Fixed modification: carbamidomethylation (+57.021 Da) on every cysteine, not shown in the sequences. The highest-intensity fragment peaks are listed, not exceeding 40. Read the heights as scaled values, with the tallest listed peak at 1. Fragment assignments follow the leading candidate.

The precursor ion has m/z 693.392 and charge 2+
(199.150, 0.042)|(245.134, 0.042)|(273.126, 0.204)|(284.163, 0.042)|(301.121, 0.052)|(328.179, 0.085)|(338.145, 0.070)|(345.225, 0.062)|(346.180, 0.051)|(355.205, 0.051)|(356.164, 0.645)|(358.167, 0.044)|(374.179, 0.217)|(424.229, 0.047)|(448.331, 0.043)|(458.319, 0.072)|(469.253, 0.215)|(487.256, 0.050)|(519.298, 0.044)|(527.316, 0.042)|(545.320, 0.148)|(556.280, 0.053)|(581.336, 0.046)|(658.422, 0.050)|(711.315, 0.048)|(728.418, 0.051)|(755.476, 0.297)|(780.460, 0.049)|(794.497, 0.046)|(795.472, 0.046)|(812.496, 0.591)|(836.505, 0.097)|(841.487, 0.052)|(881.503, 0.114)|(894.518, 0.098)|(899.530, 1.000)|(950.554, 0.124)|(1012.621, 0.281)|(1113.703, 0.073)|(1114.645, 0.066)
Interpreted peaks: 245.13 a2, 273.13 b2, 345.23 y3, 346.18 a3, 356.16 b3-H2O, 374.18 b3, 469.25 b4-H2O, 487.26 b4, 556.28 b5-H2O, 658.42 y6, 755.48 y7, 794.50 y8-H2O, 795.47 y8-NH3, 812.50 y8, 881.50 y9-H2O, 899.53 y9, 1012.62 y10
Candidate sequences:
#1 (fo)-MLTLSGPLSIIGR: probable
PTMs: formylation on the N-terminus; Molecular formula: C61H108N16O18S; Monoisotopic mass: 1384.7748 Da; Backbone bonds with an ion: 7 of 12; Residues whose order the peaks leave open: M1-L2, L8-I10, I11-R13

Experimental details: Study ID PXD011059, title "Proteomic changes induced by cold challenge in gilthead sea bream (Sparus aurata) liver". Sample species: Sparus aurata. Sample conditions: material: liver (pool of three fish); time: t1 (end of 4-week cooling to 11 °C); medium: experimental feed formulation; setting: recirculating aquaculture system tanks; extract: urea/thiourea/CHAPS protein extract, filter-aided tryptic digest. Peptides were generated by digestion with trypsin. Instrument of acquisition: Q-Tof Ultima.